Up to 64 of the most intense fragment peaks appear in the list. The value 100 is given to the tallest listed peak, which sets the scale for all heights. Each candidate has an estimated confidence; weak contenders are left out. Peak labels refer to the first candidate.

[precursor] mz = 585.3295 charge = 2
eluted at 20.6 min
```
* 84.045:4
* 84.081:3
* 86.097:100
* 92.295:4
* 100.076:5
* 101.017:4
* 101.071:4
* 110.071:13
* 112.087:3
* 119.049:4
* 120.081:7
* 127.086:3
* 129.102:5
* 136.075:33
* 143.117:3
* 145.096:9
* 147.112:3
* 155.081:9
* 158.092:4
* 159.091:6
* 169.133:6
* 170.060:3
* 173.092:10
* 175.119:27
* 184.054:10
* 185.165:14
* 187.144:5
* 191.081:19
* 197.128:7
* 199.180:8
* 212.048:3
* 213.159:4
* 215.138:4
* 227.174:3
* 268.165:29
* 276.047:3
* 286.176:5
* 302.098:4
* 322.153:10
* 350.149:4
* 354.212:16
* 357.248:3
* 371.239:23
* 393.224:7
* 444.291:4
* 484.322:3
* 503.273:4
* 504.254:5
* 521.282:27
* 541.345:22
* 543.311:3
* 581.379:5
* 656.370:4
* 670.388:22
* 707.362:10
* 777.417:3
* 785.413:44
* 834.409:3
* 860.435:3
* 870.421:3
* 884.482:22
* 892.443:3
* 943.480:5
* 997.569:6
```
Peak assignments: y_1 = 175.119 | y_3 = 371.239 | y_4 = 484.322 | y_5 = 541.345 | y_6 = 670.388 | y_7 = 785.413 | y_8 = 884.482 | y_9 = 997.569 | b_2 = 173.092 | b_3 = 286.176 | y_1-NH3 = 158.092 | y_3-NH3 = 354.212 | b_2-H2O = 155.081 | b_3-H2O = 268.165 | a_2 = 145.096 | internal PV-CO = 169.133 | internal LV-CO = 185.165 | internal TL-CO = 187.144 | internal PV = 197.128 | internal LV = 213.159 | internal TL = 215.138 | internal DEG = 302.098 | E-H2O immonium = 84.045 | L/I immonium = 86.097 | R-NH3 immonium = 112.087
Proposed peptide: ATLVDEGIPVR [0.99]
Mods: none
Chemical formula: C51H88N14O17
Calculated mass: 1168.6452 Da
Intensity explained: 62%
Cleavages seen: 8 of 10
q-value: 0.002
Precursor neutral mass: 1168.644 Da
Specificity: one end was not made by the enzyme

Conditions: Three runs acquired in data-dependent mode are present. The proteins were cleaved with trypsin. Frag. method: HCD.